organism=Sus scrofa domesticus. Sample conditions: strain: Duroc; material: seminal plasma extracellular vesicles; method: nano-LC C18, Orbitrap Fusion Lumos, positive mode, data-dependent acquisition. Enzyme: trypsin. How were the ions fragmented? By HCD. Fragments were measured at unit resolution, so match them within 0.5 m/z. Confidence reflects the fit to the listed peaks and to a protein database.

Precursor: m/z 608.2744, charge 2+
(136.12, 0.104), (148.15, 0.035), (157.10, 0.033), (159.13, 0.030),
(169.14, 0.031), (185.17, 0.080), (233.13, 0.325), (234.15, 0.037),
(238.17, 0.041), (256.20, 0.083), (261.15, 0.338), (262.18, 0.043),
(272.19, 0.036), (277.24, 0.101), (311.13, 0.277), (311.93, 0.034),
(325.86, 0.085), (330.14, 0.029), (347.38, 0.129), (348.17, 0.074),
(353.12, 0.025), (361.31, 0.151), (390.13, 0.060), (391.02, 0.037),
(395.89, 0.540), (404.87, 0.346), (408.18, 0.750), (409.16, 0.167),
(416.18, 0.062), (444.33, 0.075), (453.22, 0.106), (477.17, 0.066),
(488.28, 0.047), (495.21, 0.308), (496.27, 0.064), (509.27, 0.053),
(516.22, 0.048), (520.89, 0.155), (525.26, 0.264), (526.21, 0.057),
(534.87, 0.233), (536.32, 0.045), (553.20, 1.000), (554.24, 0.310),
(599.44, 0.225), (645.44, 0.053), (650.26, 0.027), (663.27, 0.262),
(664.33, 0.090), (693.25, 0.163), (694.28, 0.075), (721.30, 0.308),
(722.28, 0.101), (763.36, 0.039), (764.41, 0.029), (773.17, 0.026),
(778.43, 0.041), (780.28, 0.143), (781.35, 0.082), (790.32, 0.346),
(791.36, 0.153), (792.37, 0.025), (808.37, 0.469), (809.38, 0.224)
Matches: {"RDSGHPASPYE": 0.99}
Elemental formula: C51H74N16O19
Precursor mass error: +2.2 ppm
Explained intensity: 67%
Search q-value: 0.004
Observed mass: 1214.534 Da
Residues whose order the peaks leave open: R1-D2, S3-G4
Annotated peaks: 148.15 -> y1+ | 311.13 -> y2+ | 408.18 -> y3+ | 495.21 -> y4+ | 663.27 -> y6+ | 272.19 -> b2+ | 416.18 -> b4+ | 553.20 -> b5+ | 277.24 -> b5++ | 650.26 -> b6+ | 325.86 -> b6++ | 721.30 -> b7+ | 361.31 -> b7++ | 808.37 -> b8+ | 404.87 -> b8++ | 453.22 -> b9++ | 534.87 -> b10++ | 390.13 -> y3-H2O+ | 477.17 -> y4-H2O+ | 790.32 -> b8-H2O+ | 525.26 -> a5+ | 599.44 -> precursor-H2O++ | 136.12 -> Y immonium | 409.16 -> y3+ isotope | 496.27 -> y4+ isotope | 554.24 -> b5+ isotope | 664.33 -> y6+ isotope | 722.28 -> b7+ isotope | 809.38 -> b8+ isotope